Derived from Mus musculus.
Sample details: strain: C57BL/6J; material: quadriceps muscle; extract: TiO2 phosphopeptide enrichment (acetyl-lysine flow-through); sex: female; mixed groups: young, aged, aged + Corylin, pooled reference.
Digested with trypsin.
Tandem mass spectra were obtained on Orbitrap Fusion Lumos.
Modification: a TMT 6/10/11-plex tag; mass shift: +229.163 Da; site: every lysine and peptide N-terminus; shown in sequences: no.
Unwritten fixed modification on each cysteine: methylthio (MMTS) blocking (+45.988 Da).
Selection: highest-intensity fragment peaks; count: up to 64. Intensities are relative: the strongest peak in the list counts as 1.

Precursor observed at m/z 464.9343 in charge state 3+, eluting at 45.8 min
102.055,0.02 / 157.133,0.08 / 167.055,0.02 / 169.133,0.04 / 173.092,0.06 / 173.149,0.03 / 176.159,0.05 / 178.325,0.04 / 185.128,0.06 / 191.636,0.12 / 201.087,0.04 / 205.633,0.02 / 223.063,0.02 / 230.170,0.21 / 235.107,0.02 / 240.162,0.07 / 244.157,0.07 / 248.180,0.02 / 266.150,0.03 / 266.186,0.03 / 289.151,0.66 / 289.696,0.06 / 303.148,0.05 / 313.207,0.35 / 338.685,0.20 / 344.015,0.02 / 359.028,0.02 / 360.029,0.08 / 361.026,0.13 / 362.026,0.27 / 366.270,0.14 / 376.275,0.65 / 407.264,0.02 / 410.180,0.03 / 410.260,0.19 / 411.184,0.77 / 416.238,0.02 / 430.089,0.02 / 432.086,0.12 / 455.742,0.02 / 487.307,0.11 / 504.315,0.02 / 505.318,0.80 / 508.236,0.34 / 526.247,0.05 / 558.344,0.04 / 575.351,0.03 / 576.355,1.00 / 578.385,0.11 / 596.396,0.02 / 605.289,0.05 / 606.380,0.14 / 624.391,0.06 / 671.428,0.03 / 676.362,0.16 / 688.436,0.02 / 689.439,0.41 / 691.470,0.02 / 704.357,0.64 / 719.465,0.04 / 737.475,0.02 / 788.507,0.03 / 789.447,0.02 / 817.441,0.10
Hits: {"T(ph)PPVLAEK": "99%"}
Calculated mass: 1391.7831 Da | Matched intensity: 67% | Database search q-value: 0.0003 | Precursor neutral mass: 1391.781 Da | Order not fixed by the main ion series: none
Fragment matches:
ion	m/z
y1	376.28
y2	505.32
y3	576.36
y4	689.44
y5	788.51
b1	411.18
b2	508.24
b3	605.29
b4	704.36
b5	817.44
y2-H2O	487.31
y2-H2O++	244.16
y3-H2O	558.34
y4-H2O	671.43
b2-H3PO4	410.26
b4-H3PO4	606.38
b5-H3PO4	719.47
a4	676.36
a5	789.45
internal LA-CO	157.13
internal AE-CO	173.09
internal LA	185.13
internal AE	201.09
internal PPVL	407.26
imm(E)	102.06
tag ion	230.17